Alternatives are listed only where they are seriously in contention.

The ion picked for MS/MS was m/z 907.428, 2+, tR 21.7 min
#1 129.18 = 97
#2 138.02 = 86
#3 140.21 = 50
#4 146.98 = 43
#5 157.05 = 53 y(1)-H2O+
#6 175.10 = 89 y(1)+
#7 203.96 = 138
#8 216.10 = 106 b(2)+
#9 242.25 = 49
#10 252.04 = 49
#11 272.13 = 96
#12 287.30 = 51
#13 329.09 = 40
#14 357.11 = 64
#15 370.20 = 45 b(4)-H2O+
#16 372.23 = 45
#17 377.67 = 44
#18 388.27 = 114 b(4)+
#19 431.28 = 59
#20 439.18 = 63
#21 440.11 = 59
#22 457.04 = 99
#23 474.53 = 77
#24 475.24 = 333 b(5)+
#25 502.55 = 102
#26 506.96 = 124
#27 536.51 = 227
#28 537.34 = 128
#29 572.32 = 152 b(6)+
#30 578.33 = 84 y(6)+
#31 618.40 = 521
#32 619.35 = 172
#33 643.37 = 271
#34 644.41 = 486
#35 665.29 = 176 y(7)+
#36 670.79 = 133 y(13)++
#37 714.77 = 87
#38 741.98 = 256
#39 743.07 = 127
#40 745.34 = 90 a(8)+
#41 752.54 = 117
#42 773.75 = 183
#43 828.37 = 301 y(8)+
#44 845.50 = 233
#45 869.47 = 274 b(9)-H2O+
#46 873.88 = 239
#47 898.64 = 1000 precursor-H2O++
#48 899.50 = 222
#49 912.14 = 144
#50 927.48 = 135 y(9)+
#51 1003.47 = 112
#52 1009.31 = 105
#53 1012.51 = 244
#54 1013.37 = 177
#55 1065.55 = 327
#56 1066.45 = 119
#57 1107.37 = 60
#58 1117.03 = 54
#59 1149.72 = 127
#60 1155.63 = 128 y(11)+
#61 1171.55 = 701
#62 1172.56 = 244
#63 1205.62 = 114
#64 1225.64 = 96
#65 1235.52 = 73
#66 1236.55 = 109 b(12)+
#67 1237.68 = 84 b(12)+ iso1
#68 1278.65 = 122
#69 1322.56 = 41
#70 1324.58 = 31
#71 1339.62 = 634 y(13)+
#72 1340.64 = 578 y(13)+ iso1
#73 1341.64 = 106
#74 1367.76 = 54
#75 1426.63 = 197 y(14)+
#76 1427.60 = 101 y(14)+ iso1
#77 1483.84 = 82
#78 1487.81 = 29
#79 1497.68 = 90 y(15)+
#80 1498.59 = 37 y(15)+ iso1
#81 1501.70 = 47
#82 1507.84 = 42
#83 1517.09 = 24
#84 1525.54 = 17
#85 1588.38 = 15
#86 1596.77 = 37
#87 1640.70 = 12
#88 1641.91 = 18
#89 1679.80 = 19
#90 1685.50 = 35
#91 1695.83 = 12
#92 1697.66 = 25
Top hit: KSTASPSNNVYSGGSMAR
Conf.: 0.99
Share of listed intensity explained: 38%
Cleavages seen: 11 of 17
Source protein: Serine/threonine-protein kinase MARK1 (Mark1, Q8VHJ5)
Residues: 484-501
Organism: Mus musculus
Neutral mass: 1812.841 Da

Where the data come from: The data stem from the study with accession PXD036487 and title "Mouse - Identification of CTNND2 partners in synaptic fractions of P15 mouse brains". Organism of origin: Mus musculus. Conditions of this sample: strain: Swiss; material: brain synaptic membrane fraction; time: postnatal day 15. Proteins were subjected to digestion with trypsin. MS/MS on Orbitrap Fusion, fragmentation by HCD. Fragment m/z values are accurate only to about 0.5.